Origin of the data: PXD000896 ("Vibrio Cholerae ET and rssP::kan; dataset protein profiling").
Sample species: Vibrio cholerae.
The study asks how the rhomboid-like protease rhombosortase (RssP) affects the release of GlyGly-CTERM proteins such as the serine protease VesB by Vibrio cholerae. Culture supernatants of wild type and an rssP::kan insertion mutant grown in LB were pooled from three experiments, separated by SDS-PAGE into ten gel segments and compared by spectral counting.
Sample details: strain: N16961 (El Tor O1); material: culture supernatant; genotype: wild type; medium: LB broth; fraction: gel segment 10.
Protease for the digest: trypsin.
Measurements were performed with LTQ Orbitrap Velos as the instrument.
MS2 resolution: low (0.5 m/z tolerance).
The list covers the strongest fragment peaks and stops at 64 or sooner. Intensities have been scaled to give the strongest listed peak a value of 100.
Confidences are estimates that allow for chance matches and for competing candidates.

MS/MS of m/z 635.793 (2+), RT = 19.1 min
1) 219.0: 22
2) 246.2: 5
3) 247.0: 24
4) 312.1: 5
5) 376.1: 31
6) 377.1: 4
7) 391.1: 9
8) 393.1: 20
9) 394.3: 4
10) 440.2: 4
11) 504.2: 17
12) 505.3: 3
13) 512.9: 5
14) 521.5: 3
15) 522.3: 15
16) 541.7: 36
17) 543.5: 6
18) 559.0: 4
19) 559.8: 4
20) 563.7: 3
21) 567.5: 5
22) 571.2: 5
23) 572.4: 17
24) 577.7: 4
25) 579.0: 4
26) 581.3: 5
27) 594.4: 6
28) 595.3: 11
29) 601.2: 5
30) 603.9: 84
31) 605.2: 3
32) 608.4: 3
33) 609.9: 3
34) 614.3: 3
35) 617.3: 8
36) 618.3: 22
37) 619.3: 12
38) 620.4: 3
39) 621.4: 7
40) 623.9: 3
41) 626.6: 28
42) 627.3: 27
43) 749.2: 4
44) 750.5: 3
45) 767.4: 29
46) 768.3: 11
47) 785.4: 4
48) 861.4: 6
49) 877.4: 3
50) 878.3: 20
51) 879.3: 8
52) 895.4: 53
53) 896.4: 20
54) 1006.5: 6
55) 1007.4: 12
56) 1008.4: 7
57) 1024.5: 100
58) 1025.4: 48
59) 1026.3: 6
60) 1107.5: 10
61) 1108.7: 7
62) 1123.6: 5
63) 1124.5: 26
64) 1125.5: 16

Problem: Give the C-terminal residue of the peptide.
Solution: The residue is lysine (K).

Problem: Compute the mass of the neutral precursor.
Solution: First m/z − 1.00728, then × 2: 1269.571 Da.

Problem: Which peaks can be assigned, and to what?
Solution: y(2)+ = 246.2 | y(3)+ = 393.1 | y(4)+ = 522.3 | y(6)+ = 767.4 | y(7)+ = 895.4 | y(8)+ = 1024.5 | y(8)++ = 512.9 | y(9)+ = 1123.6 | b(2)+ = 247.0 | b(3)+ = 376.1 | b(4)+ = 504.2 | b(6)+ = 749.2 | b(7)+ = 878.3 | b(9)+ = 1124.5 | y(5)-H2O+ = 618.3 | y(7)-H2O+ = 877.4 | y(8)-H2O+ = 1006.5 | b(5)-H2O+ = 617.3 | b(7)-NH3+ = 861.4 | b(9)-NH3+ = 1107.5 | a(2)+ = 219.0 | b(8)-H2O+ or y(8)-NH3+ = 1007.4 | parent-H2O++ = 626.6 | b(3)+ isotope = 377.1 | y(3)+ isotope = 394.3 | y(6)+ isotope = 768.3 | b(7)+ isotope = 879.3 | y(7)+ isotope = 896.4 | b(9)+ isotope = 1125.5

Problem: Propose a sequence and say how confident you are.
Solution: M(ox)VEQMNEFVK
Chance of being right: 99%

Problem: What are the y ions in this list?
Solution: y2, y3, y4, y6, y7, y8 and y9.

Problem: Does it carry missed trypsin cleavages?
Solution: Count: 0.